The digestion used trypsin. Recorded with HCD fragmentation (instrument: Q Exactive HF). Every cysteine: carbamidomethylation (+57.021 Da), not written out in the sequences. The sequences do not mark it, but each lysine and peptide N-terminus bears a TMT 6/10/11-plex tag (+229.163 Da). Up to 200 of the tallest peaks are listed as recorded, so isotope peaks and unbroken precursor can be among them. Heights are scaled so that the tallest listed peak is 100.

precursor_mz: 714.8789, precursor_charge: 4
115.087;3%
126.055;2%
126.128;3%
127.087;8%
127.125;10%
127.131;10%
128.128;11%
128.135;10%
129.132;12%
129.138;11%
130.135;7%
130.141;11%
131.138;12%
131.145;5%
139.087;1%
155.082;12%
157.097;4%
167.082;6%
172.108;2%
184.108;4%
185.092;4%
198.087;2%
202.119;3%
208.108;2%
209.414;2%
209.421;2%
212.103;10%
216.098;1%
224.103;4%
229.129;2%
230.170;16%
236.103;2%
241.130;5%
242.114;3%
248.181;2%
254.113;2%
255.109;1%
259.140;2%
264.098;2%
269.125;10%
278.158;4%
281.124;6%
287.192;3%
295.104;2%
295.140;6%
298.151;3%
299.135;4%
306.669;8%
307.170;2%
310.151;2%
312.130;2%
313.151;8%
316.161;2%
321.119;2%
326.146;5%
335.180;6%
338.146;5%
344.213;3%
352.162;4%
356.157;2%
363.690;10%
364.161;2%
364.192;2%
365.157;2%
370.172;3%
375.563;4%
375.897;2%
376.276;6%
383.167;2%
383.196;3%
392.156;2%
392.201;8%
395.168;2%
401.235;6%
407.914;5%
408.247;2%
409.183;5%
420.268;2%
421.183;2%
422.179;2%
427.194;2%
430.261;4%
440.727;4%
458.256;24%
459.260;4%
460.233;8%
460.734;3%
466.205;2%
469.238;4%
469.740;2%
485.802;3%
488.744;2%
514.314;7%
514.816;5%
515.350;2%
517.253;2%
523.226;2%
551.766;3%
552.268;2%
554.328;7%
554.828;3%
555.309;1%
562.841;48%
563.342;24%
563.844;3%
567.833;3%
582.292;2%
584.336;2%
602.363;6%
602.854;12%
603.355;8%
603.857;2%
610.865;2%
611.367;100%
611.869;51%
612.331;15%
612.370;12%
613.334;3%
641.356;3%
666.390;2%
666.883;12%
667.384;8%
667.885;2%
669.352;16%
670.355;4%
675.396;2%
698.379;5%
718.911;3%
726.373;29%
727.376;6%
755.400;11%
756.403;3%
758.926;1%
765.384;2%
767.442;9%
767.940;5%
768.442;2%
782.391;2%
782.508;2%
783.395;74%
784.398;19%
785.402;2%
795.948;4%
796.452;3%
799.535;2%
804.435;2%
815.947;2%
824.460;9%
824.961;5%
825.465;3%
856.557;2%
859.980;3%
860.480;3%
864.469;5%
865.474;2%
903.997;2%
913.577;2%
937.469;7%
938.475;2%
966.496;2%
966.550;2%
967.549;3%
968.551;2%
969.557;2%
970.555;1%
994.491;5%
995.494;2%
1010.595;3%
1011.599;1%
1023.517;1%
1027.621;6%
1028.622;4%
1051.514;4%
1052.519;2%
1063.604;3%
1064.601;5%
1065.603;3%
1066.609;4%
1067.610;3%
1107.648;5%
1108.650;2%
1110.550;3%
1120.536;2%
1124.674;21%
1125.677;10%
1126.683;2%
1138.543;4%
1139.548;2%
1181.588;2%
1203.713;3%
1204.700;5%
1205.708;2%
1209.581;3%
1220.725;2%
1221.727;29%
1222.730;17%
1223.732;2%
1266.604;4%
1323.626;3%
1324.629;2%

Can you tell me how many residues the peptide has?
The peptide is 31 residues long.

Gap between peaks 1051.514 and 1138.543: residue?
The match is serine (S): gap 87.029, residue mass 87.032.

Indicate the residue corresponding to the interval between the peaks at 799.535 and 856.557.
Subtraction gives 57.022, which matches the residue mass of glycine (G) (57.021).

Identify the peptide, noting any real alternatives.
* GGGGPGGGGPGGGSAGGPSQPPGGGGPGIRK | 0.99

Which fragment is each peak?
126.13,reporter
127.09,internal-GP-CO
127.13,reporter
127.13,reporter
128.13,reporter
128.14,reporter
129.13,reporter
129.14,reporter
130.14,reporter
130.14,reporter
131.14,reporter
131.15,reporter
155.08,internal-GP
157.10,internal-PS-CO
167.08,internal-PS-H2O
185.09,internal-PS
198.09,internal-SQ-H2O
212.10,internal-GGP
216.10,internal-SQ
224.10,internal-GPS-H2O
230.17,cleaved tag
242.11,internal-GPS
269.13,internal-GGGP
287.19,b1
295.14,internal-PSQ-H2O
299.14,internal-GGPS
313.15,internal-PSQ
326.15,internal-PGGGG
344.21,b2
356.16,internal-PGGGS
370.17,internal-GPSQ
375.56,y10+++
375.90,y10+++ isotope
376.28,y1
401.24,b3
407.91,y11+++
408.25,y11+++ isotope
420.27,y6-NH3++
427.19,internal-PGGGSA
430.26,a4
458.26,b4
459.26,b4 isotope
485.80,y8++
514.31,y9++
514.82,y9++ isotope
515.35,y2-NH3
554.33,y10-NH3++
554.83,y10-NH3++ isotope
555.31,b5
562.84,y10++
563.34,y10++ isotope
563.84,y10++ 2nd isotope
584.34,a6
602.85,y11-NH3++
603.36,y11-NH3++ isotope
603.86,y11-NH3++ 2nd isotope
611.37,y11++
611.87,y11++ isotope
612.33,b6
612.37,y11++ 2nd isotope
613.33,b6 isotope
641.36,a7
666.88,y12-NH3++
667.38,y12-NH3++ isotope
667.89,y12-NH3++ 2nd isotope
669.35,b7
670.36,b7 isotope
675.40,y12++
698.38,a8
718.91,y13++
726.37,b8
727.38,b8 isotope
755.40,a9
756.40,a9 isotope
758.93,y14-NH3++
765.38,b9-H2O
767.44,y14++
767.94,y14++ isotope
768.44,y14++ 2nd isotope
782.51,y5-NH3
783.40,b9
784.40,b9 isotope
785.40,b9 2nd isotope
795.95,y15++
796.45,y15++ isotope
799.54,y5
815.95,y16-NH3++
824.46,y16++
824.96,y16++ isotope
825.47,y16++ 2nd isotope
856.56,y6
859.98,y17++
860.48,y17++ isotope
913.58,y7
937.47,b11
938.48,b11 isotope
966.50,a12
994.49,b12
995.49,b12 isotope
1010.60,y9-NH3
1011.60,y9-NH3 isotope
1023.52,a13
1027.62,y9
1028.62,y9 isotope
1051.51,b13
1052.52,b13 isotope
1107.65,y10-NH3
1108.65,y10-NH3 isotope
1110.55,a14
1120.54,b14-H2O
1124.67,y10
1125.68,y10 isotope
1126.68,y10 2nd isotope
1138.54,b14
1139.55,b14 isotope
1181.59,a15
1204.70,y11-NH3
1205.71,y11-NH3 isotope
1209.58,b15
1221.73,y11
1222.73,y11 isotope
1223.73,y11 2nd isotope
1266.60,b16
1323.63,b17
1324.63,b17 isotope